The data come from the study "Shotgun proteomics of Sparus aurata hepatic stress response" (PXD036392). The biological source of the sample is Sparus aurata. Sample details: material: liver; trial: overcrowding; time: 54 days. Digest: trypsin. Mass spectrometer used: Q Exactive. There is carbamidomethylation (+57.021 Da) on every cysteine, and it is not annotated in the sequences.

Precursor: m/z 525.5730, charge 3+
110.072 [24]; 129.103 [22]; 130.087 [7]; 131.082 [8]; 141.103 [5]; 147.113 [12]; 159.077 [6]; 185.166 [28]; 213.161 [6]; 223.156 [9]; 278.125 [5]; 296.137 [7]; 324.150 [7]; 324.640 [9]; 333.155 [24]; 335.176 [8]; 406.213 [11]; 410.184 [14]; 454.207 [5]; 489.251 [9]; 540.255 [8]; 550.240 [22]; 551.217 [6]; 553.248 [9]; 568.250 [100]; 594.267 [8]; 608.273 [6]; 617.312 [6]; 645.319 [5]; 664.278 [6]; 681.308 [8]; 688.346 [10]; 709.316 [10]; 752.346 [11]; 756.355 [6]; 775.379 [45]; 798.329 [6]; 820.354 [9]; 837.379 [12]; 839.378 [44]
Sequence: SAHGTNPASAQM[Oxidation]AGMK
Probability: 98%
Close rivals: none close
Modifications: oxidation on M12
Molecular formula: C62H103N21O23S2
Mass error: -0.3 ppm
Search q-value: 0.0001
Measured neutral mass: 1573.697 Da
Order taken from the database: S1-A2, G4-T5, G14-M15
Peak assignments:
110.072 [24] imm H; 129.103 [22] y1-H2O; 130.087 [7] y1-NH3; 131.082 [8] a2; 141.103 [5] unknown; 147.113 [12] y1; 159.077 [6] b2; 185.166 [28] unknown; 213.161 [6] unknown; 223.156 [9] unknown; 278.125 [5] b3-H2O; 296.137 [7] b3; 324.150 [7] b7-H2O(2+); 324.640 [9] b7-NH3(2+); 333.155 [24] b7(2+); 335.176 [8] y3; 406.213 [11] y4; 410.184 [14] unknown; 454.207 [5] b5; 489.251 [9] y5-CH4SO; 540.255 [8] a6; 550.240 [22] b6-H2O; 551.217 [6] b6-NH3; 553.248 [9] y5; 568.250 [100] b6; 594.267 [8] unknown; 608.273 [6] unknown; 617.312 [6] y6-CH4SO; 645.319 [5] unknown; 664.278 [6] y6-NH3; 681.308 [8] y6; 688.346 [10] y7-CH4SO; 709.316 [10] unknown; 752.346 [11] y7; 756.355 [6] unknown; 775.379 [45] y8-CH4SO; 798.329 [6] unknown; 820.354 [9] unknown; 837.379 [12] unknown; 839.378 [44] y8